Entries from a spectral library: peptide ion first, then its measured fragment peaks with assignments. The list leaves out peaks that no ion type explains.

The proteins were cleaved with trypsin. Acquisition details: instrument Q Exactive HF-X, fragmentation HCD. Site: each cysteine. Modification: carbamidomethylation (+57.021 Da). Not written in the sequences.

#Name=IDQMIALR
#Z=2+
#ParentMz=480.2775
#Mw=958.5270
101.073 270 [immonium Q], 157.135 44 [int. IA-CO], 158.095 30 [y1-NH3], 175.121 300 [y1], 185.131 36 [int. IA], 201.126 300 [a2],
217.140 25 [int. MI-CO], 229.121 289 [b2], 232.115 29 [int. QM-CO], 236.669 42 [y4++], 244.096 169 [int. DQ], 245.135 21 [int. MI],
260.110 35 [int. QM], 271.178 48 [y2-NH3], 288.207 129 [y2], 316.172 21 [int. MIA], 329.185 40 [a3], 339.171 28 [b3-H2O],
340.152 18 [b3-NH3], 342.218 55 [y3-NH3], 357.178 190 [b3], 359.245 576 [y3], 373.195 31 [int. QMI], 375.138 62 [int. DQM],
455.303 24 [y4-NH3], 472.330 710 [y4], 488.225 45 [b4], 603.372 754 [y5], 714.406 217 [y6-NH3], 731.433 754 [y6],
828.455 41 [y7-H2O], 829.432 99 [y7-NH3], 846.461 999 [y7]
Reliability: 99%

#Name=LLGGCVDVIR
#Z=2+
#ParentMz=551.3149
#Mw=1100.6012
143.120 110 [int. LG-CO], 171.115 44 [int. LG], 175.121 66 [y1], 185.167 90 [int. VI-CO], 199.183 621 [a2], 213.162 30 [int. VI],
227.178 162 [b2], 275.084 34 [int. GGC], 284.199 38 [b3], 288.206 30 [y2], 387.276 71 [y3], 494.773 43 [y9++],
502.306 99 [y4], 601.375 77 [y5], 761.404 49 [y6], 818.427 106 [y7], 875.451 999 [y8], 988.538 88 [y9]
Reliability: 99%

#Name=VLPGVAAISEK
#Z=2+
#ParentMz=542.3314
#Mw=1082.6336
127.089 21 [int. PG-CO], 129.104 30 [y1-H2O], 130.088 21 [y1-NH3], 143.120 14 [int. VA-CO], 147.115 50 [y1], 155.084 162 [int. PG],
171.115 19 [int. VA], 185.167 314 [a2], 201.126 47 [int. IS], 213.163 117 [b2], 254.153 97 [int. PGV], 258.148 21 [y2-H2O],
276.159 14 [y2], 299.176 12 [int. GVAA], 325.191 43 [int. PGVA], 363.192 70 [y3], 396.230 82 [int. PGVAA], 427.249 10 [y9-H2O++],
436.253 999 [y9++], 476.278 46 [y4], 509.317 52 [int. PGVAAI], 547.317 77 [y5], 618.353 176 [y6], 717.424 79 [y7],
774.446 253 [y8], 871.499 370 [y9]
Reliability: 99%